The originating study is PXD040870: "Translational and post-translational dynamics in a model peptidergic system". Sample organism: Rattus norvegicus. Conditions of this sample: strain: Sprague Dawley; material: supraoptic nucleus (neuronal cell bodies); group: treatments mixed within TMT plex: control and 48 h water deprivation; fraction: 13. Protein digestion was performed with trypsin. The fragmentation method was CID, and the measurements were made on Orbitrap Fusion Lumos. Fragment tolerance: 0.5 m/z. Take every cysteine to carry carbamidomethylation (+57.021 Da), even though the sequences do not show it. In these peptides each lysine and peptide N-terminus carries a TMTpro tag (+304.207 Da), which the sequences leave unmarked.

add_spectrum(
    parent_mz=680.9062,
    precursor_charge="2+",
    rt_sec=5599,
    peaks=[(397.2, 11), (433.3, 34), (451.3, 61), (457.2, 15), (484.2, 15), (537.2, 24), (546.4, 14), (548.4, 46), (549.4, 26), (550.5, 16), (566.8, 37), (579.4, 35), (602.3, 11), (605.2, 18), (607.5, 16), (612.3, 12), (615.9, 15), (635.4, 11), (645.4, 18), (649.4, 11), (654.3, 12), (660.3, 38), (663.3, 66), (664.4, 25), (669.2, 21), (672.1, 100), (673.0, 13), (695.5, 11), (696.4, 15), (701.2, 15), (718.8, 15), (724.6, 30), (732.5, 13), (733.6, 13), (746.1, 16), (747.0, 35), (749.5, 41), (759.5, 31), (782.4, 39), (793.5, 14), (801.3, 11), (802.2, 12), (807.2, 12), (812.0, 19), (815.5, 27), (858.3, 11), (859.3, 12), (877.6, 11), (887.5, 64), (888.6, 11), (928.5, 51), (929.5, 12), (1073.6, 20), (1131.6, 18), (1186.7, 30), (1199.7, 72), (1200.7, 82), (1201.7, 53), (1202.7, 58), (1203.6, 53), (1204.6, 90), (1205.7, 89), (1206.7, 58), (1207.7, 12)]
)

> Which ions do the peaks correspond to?
y4 602.3
y6 +NV 815.5
y7 +L 928.5
b1 +Q 433.3
b2 +L 546.4
b3 +N 660.3
b4 +V 759.5
b5 +Q 887.5
b6 +W 1073.6
b7 +L 1186.7
prec-H2O(2+) 672.1
b5 M+1 888.6
y7 M+1 929.5

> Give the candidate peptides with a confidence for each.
{"QLNVQWLR": "99%"}

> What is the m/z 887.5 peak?
Peak m/z 887.5 -> b5: the first 5 residues (QLNVQ), charge 1+.

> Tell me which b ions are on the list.
b1, b2, b3, b4, b5, b6 and b7.